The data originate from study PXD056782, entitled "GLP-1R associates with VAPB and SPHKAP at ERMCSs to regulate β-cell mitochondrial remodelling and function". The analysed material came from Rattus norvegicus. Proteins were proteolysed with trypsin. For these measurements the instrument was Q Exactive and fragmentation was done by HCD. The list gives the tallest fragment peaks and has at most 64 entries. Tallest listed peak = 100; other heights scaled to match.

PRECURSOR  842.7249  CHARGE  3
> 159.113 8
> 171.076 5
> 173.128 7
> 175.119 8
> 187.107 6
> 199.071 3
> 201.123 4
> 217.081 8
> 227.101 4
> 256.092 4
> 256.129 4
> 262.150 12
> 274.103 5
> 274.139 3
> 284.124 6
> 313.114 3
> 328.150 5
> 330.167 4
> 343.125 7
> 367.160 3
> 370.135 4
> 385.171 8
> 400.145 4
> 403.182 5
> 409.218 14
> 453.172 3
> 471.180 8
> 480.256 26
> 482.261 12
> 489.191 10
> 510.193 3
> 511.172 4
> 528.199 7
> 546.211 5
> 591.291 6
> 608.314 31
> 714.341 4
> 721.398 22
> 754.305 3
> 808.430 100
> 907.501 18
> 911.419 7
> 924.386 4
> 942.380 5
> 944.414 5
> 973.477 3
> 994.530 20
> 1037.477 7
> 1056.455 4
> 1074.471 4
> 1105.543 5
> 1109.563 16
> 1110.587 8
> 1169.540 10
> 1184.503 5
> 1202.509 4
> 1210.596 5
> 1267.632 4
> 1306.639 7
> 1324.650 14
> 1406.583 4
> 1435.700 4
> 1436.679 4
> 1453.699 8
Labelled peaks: {"175.119": "y1 +R", "262.150": "y2 +S", "409.218": "y3 +F", "480.256": "y4 +A", "608.314": "y5 +Q", "721.398": "y6 +L", "808.430": "y7 +S", "907.501": "y8 +V", "994.530": "y9 +S", "1109.563": "y10 +D", "1210.596": "y11 +T", "1267.632": "y12 +G", "1324.650": "y13 +G", "1453.699": "y14 +E", "274.103": "b3 +GDT", "489.191": "b6 +SGA", "546.211": "b7 +G", "1202.509": "b13", "591.291": "y5-NH3", "1306.639": "y13-H2O", "256.092": "b3-H2O", "343.125": "b4-H2O", "400.145": "b5-H2O", "471.180": "b6-H2O", "528.199": "b7-H2O", "754.305": "b9-H2O", "942.380": "b11-H2O", "1184.503": "b13-H2O", "159.113": "int. SV-CO", "173.128": "int. SL-CO", "187.107": "int. SV", "199.071": "int. DT-H2O", "201.123": "int. SL", "217.081": "int. DT", "227.101": "int. PE", "256.129": "int. SVS-H2O", "274.139": "int. SVS", "284.124": "int. GPE", "328.150": "int. PET", "330.167": "int. SLE", "385.171": "int. GPET", "403.182": "int. TDSV"}
Possible peptides:
  GDTSGAGPETSLEGGTDSVSLQAFSR 0.99
PTMs: none
Formula: C103H164N30O44
Calculated monoisotopic mass: 2525.1518 Da
Backbone bonds with an ion: 17 of 25
Protein's organism: Rattus norvegicus
Observed mass: 2525.153 Da